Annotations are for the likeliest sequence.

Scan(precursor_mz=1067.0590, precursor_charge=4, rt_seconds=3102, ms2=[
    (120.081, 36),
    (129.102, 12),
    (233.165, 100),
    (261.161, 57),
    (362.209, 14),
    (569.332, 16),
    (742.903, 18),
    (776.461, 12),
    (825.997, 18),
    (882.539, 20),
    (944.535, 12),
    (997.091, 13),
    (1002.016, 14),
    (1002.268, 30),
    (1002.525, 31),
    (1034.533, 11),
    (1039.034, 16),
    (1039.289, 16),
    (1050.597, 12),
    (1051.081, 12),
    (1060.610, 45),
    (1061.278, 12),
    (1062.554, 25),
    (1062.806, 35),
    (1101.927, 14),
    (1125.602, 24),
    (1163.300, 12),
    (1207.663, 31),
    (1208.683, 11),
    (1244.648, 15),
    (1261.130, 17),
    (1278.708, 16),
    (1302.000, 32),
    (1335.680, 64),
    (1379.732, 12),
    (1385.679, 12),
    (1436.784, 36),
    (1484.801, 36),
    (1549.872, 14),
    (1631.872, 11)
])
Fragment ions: 120.081 immonium F, 129.102 y1-H2O, 233.165 a2, 261.161 b2, 362.209 b3, 742.903 y14(2+), 944.535 y25(3+), 1002.016 y36(4+), 1002.268 y36(4+)+i, 1002.525 y36(4+)+2i, 1050.597 y19(2+), 1062.554 p-H2O(4+), 1062.806 p-NH3(4+), 1101.927 y29(3+), 1125.602 y30(3+), 1163.300 y31(3+), 1244.648 y33(3+), 1261.130 b22(2+), 1302.000 y35(3+), 1335.680 y36(3+), 1484.801 y14, 1631.872 y15
Ranking:
* IFTGDDELADELDSRFLIDINKLFPEEQAETLKAAIGK (confidence 45%)
* IFTGDDELADELDSRFLIDINKLFPEEQAETIKAAIGK (confidence 45%)
Observed mass: 4264.207 Da
Probable co-eluting peptide: LVEQVVDKGSKVVIGVLGTAFPFIVTGTTPK, 3+, precursor 1067.29. Ions: 569.332 b5, 1060.610 y10, 1278.708 y12, 1436.784 y14, 1549.872 y15

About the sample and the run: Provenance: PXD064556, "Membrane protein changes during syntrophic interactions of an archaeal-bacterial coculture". The study's record names Nitratidesulfovibrio vulgaris str. Hildenborough and Methanococcus maripaludis S2. Sample conditions: treatment: monoculture; material: whole cells; medium: CCMA medium, anaerobic, 37 °C; time: stationary phase. For digestion, trypsin was used. Instrument: Orbitrap Exploris 480, HCD.